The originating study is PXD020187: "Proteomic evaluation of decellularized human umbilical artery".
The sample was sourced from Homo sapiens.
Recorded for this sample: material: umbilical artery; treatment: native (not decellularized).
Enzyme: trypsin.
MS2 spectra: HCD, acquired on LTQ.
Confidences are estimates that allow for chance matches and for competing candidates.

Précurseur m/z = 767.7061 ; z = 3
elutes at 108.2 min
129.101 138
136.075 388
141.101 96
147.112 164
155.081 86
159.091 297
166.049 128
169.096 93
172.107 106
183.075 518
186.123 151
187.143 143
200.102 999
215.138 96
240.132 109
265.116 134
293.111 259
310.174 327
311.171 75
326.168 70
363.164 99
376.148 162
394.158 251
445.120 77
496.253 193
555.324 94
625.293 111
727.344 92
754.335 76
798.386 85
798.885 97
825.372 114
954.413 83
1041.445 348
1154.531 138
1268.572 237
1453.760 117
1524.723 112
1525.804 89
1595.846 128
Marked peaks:
m/z 147.112: y1
m/z 310.174: y2
m/z 496.253: y3
m/z 625.293: y4
m/z 754.335: y5
m/z 825.372: y6
m/z 954.413: y7
m/z 1041.445: y8
m/z 1154.531: y9
m/z 1268.572: y10
m/z 727.344: y11^2
m/z 1524.723: y12
m/z 798.386: y13^2
m/z 200.102: b2
m/z 363.164: b3
m/z 129.101: y1-H2O
m/z 183.075: b2-NH3
m/z 172.107: a2
m/z 187.143: TI-CO internal
m/z 215.138: TI internal
m/z 265.116: YE-CO internal
m/z 293.111: YE internal
m/z 376.148: YET-H2O internal
m/z 394.158: YET internal
m/z 136.075: imm. Y
m/z 159.091: imm. W
m/z 798.885: y13^2 M+1
Sequence: AQYETIAAK(cam)NISEAEEWYK
Certainty: 90%
Alternatives: none
Chemical formula: C103H153N25O35
Monoisotopic mass: 2300.0961 Da
Protein: Desmin (DES, P17661)
Position in protein: 279-297
Species: Homo sapiens
Order not fixed by the main ion series: A1-Q2, E4-I6